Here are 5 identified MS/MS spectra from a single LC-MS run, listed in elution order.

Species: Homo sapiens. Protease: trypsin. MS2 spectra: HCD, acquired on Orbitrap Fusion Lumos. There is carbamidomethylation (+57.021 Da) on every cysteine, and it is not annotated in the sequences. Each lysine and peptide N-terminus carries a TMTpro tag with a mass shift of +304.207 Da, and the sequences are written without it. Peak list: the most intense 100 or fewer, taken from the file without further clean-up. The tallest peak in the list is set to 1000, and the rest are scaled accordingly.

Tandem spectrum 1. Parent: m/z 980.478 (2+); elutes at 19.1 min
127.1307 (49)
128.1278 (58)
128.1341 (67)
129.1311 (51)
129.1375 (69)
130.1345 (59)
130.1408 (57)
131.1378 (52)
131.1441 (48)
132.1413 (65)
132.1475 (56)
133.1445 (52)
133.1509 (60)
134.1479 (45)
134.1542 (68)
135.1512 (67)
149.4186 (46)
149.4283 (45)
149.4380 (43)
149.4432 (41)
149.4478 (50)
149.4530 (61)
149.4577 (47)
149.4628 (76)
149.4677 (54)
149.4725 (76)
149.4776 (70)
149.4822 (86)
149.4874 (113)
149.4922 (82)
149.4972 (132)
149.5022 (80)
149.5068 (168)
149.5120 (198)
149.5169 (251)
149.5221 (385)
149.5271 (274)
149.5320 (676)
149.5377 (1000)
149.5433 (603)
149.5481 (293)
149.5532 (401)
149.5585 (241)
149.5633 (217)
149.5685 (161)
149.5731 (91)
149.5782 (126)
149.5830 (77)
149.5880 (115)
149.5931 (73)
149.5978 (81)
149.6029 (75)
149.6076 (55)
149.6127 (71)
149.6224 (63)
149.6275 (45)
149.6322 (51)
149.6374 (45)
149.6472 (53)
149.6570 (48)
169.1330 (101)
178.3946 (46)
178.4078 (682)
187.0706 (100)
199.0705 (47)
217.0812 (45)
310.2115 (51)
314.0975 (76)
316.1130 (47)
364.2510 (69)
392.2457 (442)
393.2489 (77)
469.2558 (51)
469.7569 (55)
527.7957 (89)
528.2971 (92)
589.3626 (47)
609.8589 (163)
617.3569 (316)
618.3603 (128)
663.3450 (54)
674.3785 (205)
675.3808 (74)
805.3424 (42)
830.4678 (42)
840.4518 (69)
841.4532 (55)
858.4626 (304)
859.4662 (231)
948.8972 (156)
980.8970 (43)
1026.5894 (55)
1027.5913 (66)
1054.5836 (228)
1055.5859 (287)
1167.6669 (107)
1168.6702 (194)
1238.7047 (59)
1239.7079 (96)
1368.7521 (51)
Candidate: SPQGPSPVLAEDSEGEG
Assignment confidence: highly likely, 90%
Runners-up: none in contention
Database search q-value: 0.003 | Protein's organism: Homo sapiens
Peaks accounted for:
127.1307	tag reporter
128.1278	tag reporter
128.1341	tag reporter
129.1311	tag reporter
129.1375	tag reporter
130.1345	tag reporter
130.1408	tag reporter
131.1378	tag reporter
131.1441	tag reporter
132.1413	tag reporter
132.1475	tag reporter
133.1445	tag reporter
133.1509	tag reporter
134.1479	tag reporter
134.1542	tag reporter
135.1512	tag reporter
187.0706	y2-H2O
364.2510	a1
392.2457	b1
393.2489	b1 isotope
589.3626	a3
617.3569	b3
618.3603	b3 isotope
674.3785	b4
675.3808	b4 isotope
830.4678	a6
840.4518	b6-H2O
841.4532	b6-H2O isotope
858.4626	b6
859.4662	b6 isotope
1026.5894	a8
1027.5913	a8 isotope
1054.5836	b8
1055.5859	b8 isotope
1167.6669	b9
1238.7047	b10

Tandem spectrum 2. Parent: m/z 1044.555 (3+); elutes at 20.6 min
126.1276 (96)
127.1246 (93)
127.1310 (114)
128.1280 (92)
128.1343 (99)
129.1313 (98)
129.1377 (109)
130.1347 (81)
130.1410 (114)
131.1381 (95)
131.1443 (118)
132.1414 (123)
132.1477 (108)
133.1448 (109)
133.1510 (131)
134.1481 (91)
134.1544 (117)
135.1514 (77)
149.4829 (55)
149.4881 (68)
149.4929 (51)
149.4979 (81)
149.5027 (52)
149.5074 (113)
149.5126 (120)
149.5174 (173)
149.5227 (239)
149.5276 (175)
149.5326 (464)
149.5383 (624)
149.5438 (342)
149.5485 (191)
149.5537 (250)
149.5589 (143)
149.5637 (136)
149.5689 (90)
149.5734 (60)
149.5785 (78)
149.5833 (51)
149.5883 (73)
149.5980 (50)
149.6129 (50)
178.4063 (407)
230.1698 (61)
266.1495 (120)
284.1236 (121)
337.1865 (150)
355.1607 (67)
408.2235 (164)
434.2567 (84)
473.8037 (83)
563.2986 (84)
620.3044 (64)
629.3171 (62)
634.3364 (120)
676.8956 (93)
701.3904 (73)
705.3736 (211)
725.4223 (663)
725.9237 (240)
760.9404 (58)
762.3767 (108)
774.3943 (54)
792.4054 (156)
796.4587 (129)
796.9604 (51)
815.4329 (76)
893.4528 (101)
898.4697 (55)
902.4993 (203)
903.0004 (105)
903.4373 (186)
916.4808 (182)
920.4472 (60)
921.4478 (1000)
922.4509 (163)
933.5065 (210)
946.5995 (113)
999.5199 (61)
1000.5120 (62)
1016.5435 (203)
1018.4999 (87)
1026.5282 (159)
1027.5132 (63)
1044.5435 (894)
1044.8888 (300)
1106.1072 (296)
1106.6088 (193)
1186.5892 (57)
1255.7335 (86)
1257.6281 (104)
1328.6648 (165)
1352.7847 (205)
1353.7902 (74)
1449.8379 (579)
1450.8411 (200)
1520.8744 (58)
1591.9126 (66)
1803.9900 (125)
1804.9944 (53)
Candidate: EEAASEPPAAAPDAAPPPPDRPIEK
Assignment confidence: almost certain, 99%
Runners-up: none in contention
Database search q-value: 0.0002 | Protein's organism: Homo sapiens
Peaks accounted for:
126.1276	tag reporter
127.1246	tag reporter
127.1310	tag reporter
128.1280	tag reporter
128.1343	tag reporter
129.1313	tag reporter
129.1377	tag reporter
130.1347	tag reporter
130.1410	tag reporter
131.1381	tag reporter
131.1443	tag reporter
132.1414	tag reporter
132.1477	tag reporter
133.1448	tag reporter
133.1510	tag reporter
134.1481	tag reporter
134.1544	tag reporter
135.1514	tag reporter
266.1495	PPA internal
284.1236	APD internal
337.1865	PPAA internal
355.1607	AAPD internal
408.2235	PPAAA internal
434.2567	b1
473.8037	y5++
563.2986	b2
634.3364	b3
676.8956	y9++
705.3736	b4
725.4223	y10++
725.9237	y10++ isotope
760.9404	y11++
774.3943	b5-H2O
792.4054	b5
796.4587	y12++
796.9604	y12++ isotope
893.4528	a6
902.4993	y14++
903.0004	y14++ isotope
903.4373	b6-H2O
921.4478	b6
922.4509	b6 isotope
946.5995	y5
1018.4999	b7
1106.1072	y19++
1106.6088	y19++ isotope
1186.5892	b9
1255.7335	y8
1257.6281	b10
1328.6648	b11
1352.7847	y9
1353.7902	y9 isotope
1449.8379	y10
1450.8411	y10 isotope
1520.8744	y11
1591.9126	y12
1803.9900	y14
1804.9944	y14 isotope

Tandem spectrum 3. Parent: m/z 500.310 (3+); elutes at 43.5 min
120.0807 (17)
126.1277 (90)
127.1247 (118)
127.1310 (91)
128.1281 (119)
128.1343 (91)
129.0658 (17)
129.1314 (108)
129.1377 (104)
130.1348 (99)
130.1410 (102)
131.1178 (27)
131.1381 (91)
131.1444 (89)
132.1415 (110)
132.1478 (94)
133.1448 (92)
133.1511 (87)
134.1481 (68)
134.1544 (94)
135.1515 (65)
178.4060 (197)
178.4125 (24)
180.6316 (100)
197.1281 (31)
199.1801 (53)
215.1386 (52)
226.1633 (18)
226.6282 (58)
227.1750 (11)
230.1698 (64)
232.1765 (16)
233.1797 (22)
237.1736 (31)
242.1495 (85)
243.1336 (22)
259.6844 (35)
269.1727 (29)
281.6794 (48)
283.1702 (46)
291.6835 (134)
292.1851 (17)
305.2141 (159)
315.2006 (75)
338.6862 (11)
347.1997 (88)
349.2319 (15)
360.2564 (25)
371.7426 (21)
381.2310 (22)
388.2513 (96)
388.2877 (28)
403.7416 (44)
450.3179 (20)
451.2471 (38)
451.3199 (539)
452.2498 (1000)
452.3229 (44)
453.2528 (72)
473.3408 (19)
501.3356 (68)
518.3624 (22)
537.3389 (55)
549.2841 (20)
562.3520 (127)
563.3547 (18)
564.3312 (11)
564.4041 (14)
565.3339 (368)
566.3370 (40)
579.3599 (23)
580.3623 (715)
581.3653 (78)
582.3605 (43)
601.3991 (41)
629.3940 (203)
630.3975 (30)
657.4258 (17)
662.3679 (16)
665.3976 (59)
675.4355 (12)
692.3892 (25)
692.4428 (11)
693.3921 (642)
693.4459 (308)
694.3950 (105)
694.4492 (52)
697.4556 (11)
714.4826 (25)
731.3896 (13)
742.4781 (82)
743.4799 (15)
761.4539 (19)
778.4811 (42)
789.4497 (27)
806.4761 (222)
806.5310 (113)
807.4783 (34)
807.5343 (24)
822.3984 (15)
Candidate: M(+15.99)LQLLEK
Assignment confidence: almost certain, 99%
Runners-up: none in contention
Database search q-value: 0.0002 | Protein's organism: Homo sapiens
Peaks accounted for:
126.1277	tag reporter
127.1247	tag reporter
127.1310	tag reporter
128.1281	tag reporter
128.1343	tag reporter
129.1314	tag reporter
129.1377	tag reporter
130.1348	tag reporter
130.1410	tag reporter
131.1381	tag reporter
131.1444	tag reporter
132.1415	tag reporter
132.1478	tag reporter
133.1448	tag reporter
133.1511	tag reporter
134.1481	tag reporter
134.1544	tag reporter
135.1515	tag reporter
199.1801	LL-CO internal
215.1386	LE-CO internal
226.1633	y1++
227.1750	LL internal
242.1495	LQ internal
243.1336	LE internal
281.6794	y2-H2O++
305.2141	cleaved tag
451.3199	y1
452.2498	b1
452.3229	y1 isotope
453.2528	b1 isotope
501.3356	b2-CH4SO
537.3389	a2
562.3520	y2-H2O
563.3547	y2-H2O isotope
565.3339	b2
566.3370	b2 isotope
580.3623	y2
581.3653	y2 isotope
629.3940	b3-CH4SO
630.3975	b3-CH4SO isotope
665.3976	a3
675.4355	y3-H2O
693.3921	b3
693.4459	y3
694.3950	b3 isotope
694.4492	y3 isotope
742.4781	b4-CH4SO
743.4799	b4-CH4SO isotope
778.4811	a4
789.4497	b4-NH3
806.4761	b4
806.5310	y4
807.4783	b4 isotope
807.5343	y4 isotope

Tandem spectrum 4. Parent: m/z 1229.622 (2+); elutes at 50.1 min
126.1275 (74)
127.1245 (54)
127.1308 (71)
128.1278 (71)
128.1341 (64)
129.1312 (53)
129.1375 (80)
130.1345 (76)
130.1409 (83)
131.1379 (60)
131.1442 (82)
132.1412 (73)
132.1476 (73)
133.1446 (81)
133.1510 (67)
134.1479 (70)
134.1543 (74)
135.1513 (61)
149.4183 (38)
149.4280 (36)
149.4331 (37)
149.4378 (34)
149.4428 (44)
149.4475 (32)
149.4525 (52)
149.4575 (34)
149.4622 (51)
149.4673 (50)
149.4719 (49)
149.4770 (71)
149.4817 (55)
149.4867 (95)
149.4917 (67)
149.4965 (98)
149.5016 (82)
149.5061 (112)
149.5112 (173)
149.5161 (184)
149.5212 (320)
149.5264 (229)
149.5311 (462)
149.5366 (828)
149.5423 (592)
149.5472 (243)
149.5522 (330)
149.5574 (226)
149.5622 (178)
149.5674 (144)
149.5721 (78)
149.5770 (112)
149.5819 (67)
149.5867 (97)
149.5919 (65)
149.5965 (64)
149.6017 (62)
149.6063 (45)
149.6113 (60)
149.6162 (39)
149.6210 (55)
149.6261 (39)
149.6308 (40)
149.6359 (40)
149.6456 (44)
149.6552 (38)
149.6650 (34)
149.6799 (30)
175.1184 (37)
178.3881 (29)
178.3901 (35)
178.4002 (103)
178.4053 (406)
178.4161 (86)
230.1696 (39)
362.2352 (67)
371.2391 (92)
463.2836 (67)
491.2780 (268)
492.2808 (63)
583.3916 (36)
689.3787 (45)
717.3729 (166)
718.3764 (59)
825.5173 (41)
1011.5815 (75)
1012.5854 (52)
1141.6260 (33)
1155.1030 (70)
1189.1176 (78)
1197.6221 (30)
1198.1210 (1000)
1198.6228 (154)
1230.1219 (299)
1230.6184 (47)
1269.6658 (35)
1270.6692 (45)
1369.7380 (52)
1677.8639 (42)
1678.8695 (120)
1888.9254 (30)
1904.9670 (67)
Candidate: GEPEPM(+15.99)EVEEGELEIVPVR
Assignment confidence: highly likely, 90%
Runners-up: none in contention
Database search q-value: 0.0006 | Protein's organism: Homo sapiens
Peaks accounted for:
126.1275	tag reporter
127.1245	tag reporter
127.1308	tag reporter
128.1278	tag reporter
128.1341	tag reporter
129.1312	tag reporter
129.1375	tag reporter
130.1345	tag reporter
130.1409	tag reporter
131.1379	tag reporter
131.1442	tag reporter
132.1412	tag reporter
132.1476	tag reporter
133.1446	tag reporter
133.1510	tag reporter
134.1479	tag reporter
134.1543	tag reporter
135.1513	tag reporter
175.1184	y1
362.2352	b1
371.2391	y3
463.2836	a2
491.2780	b2
492.2808	b2 isotope
583.3916	y5
689.3787	a4
717.3729	b4
718.3764	b4 isotope
825.5173	y7
1011.5815	y9
1012.5854	y9 isotope
1197.6221	parent-CH4SO++
1269.6658	y11
1270.6692	y11 isotope
1677.8639	y15-CH4SO

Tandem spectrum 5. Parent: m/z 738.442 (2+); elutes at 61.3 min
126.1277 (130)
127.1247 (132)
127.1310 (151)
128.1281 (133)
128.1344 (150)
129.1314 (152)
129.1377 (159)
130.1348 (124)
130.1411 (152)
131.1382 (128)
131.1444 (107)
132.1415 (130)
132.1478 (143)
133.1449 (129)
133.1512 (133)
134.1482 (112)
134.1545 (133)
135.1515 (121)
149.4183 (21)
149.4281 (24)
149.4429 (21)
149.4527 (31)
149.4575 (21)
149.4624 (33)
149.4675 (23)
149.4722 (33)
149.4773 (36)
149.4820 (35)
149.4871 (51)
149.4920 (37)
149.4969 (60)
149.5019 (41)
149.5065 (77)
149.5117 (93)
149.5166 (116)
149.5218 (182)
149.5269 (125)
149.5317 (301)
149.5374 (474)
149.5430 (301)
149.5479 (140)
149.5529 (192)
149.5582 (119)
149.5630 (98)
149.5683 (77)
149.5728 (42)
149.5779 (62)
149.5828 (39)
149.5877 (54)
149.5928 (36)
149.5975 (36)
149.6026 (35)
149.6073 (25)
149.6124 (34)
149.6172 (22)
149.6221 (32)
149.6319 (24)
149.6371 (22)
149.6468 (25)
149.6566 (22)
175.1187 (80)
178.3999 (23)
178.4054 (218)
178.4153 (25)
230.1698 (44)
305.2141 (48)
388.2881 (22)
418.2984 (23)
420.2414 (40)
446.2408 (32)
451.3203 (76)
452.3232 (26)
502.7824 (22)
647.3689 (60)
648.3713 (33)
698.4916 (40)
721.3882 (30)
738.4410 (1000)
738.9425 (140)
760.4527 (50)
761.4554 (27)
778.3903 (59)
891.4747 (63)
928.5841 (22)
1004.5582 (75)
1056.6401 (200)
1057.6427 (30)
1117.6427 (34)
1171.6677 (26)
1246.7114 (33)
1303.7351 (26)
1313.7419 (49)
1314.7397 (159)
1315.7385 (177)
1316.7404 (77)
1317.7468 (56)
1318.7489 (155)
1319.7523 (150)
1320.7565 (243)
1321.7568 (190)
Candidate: DGATELLLLAR
Assignment confidence: highly likely, 90%
Runners-up: none in contention
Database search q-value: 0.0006 | Protein's organism: Homo sapiens
Peaks accounted for:
126.1277	tag reporter
127.1247	tag reporter
127.1310	tag reporter
128.1281	tag reporter
128.1344	tag reporter
129.1314	tag reporter
129.1377	tag reporter
130.1348	tag reporter
130.1411	tag reporter
131.1382	tag reporter
131.1444	tag reporter
132.1415	tag reporter
132.1478	tag reporter
133.1449	tag reporter
133.1512	tag reporter
134.1482	tag reporter
134.1545	tag reporter
135.1515	tag reporter
175.1187	y1
305.2141	cleaved tag
420.2414	b1
698.4916	y6
738.4410	parent++
738.9425	parent++ isotope
778.3903	b5
891.4747	b6
928.5841	y8
1004.5582	b7
1056.6401	y10
1057.6427	y10 isotope
1117.6427	b8